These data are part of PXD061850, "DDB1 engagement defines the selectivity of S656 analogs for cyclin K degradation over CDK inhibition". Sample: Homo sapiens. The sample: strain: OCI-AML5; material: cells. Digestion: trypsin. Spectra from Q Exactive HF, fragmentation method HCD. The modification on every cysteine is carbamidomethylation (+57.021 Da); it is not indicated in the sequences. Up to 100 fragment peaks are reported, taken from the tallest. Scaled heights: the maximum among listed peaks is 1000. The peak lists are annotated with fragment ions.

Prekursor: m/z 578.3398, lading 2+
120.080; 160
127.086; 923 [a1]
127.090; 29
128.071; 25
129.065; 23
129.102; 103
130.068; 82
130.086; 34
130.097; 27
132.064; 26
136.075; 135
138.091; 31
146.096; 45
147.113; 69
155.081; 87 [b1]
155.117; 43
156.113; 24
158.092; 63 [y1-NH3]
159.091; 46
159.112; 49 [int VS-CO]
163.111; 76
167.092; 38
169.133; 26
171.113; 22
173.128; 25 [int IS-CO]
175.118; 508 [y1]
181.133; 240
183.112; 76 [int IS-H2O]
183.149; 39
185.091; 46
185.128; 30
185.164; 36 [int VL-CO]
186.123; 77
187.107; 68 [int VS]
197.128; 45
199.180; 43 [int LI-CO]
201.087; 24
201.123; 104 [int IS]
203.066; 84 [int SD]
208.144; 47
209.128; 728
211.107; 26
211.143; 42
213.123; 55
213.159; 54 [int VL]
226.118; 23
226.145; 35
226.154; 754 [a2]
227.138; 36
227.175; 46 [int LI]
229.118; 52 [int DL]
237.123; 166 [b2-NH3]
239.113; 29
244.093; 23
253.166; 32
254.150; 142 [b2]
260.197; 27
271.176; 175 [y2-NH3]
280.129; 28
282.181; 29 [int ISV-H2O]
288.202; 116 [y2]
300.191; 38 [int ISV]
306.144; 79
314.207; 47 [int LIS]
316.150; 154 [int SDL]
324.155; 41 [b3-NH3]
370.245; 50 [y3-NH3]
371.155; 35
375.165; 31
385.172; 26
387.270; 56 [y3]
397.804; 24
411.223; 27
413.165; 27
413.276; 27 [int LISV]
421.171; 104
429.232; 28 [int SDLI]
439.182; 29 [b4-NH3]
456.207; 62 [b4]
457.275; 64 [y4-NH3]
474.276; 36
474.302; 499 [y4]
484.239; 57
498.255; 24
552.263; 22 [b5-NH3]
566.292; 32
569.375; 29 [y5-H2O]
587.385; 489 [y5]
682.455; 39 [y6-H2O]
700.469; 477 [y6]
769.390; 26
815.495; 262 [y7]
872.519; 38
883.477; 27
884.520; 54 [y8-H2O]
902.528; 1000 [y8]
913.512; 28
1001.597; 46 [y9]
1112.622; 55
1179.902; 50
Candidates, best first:
1) (+26)-QVSDLISVLR (highly likely, 85%)
2) another sequence or form (less likely, 15%)
Monoisotopic mass: 1154.6659 Da
Explained intensity: 68%
Bond coverage: 9 of 9
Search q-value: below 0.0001
From protein: Probable ATP-dependent RNA helicase DDX5 (DDX5, P17844)
Location: 452-461
Species: Homo sapiens
Precursor neutral mass: 1154.665 Da
Order not fixed by the main ion series: none